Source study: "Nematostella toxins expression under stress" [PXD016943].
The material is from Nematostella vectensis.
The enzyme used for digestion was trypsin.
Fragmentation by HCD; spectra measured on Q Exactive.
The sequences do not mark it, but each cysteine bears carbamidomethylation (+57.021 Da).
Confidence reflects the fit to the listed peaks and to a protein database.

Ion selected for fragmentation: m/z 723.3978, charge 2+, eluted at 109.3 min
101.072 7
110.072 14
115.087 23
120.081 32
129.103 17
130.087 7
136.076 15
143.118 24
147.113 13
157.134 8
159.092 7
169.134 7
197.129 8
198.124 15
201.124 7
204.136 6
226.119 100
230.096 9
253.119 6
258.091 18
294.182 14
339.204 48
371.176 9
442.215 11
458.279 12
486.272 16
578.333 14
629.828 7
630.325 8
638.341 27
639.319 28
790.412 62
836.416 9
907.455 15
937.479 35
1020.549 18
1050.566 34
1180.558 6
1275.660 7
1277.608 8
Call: AVPQLFPDQGVFK
Conf.: 99%
Mods: none
Molecular formula: C69H104N16O18
Calculated mass: 1444.7715 Da
Intensity explained: 50%
Backbone bonds with an ion: 7 of 12
Organism: Nematostella vectensis
Residues the ladder does not order: A1-V2, P3-Q4, P7-D8, Q9-V11
Fragment assignments: {"101.072": "Imm-Q", "120.081": "Imm-F", "129.103": "y1-H2O", "130.087": "y1-NH3", "143.118": "a2", "147.113": "y1", "294.182": "y2", "339.204": "int PQL", "486.272": "int PQLF", "578.333": "y5", "629.828": "y11-NH3++", "630.325": "y11-NH3++ M+1", "638.341": "y11++", "790.412": "y7", "937.479": "y8", "1050.566": "y9"}